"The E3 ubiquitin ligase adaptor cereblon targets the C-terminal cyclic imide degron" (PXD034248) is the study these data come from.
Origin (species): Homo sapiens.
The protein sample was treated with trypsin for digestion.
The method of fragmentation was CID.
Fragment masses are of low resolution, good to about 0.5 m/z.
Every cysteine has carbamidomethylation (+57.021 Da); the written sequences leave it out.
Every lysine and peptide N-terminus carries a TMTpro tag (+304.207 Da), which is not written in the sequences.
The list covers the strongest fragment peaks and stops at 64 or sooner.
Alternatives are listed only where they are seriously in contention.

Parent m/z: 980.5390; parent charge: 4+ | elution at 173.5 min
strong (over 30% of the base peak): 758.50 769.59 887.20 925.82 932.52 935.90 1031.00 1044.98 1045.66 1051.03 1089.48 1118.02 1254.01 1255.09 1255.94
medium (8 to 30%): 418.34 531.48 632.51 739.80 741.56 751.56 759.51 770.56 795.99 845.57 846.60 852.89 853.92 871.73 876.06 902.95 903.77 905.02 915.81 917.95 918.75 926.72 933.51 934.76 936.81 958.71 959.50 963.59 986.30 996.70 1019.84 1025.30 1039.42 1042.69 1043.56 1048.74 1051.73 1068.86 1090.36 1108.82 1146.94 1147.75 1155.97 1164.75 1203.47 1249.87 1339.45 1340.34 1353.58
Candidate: IITHPNFN[Deamidated]GNTLDNDIMLIKLSSPATLNSR
P(correct): 0.45
Next best: IITHPNFNGNTLDNDIMLIKLSSPATLNSR picked at isotope +1 (prob. 0.20); IITHPNFNGNTLDN[Deamidated]DIMLIKLSSPATLNSR (prob. 0.15); IITHPNFNGN[Deamidated]TLDNDIMLIKLSSPATLNSR (prob. 0.10)
From protein: Trypsin (P00761)
Neutral mass: 3918.127 Da
Assignments for the leading candidate: b1 at 418.34, b2 at 531.48, b3 at 632.51, a4 or y7-17 at 741.56, b4-18 at 751.56, y7 at 758.50, y7 iso1 at 759.51, b4 at 769.59, b4 iso1 at 770.56, y8 at 845.57, y8 iso1 at 846.60, y9 at 932.52, y9 iso1 at 933.51, b6-17 at 963.59, y10 at 1045.66, y26^3 at 1051.03, y17^2 at 1089.48, b17^2 at 1108.82, y18^2 at 1146.94, y19^2 at 1203.47, y20^2 at 1254.01, y22^2 at 1339.45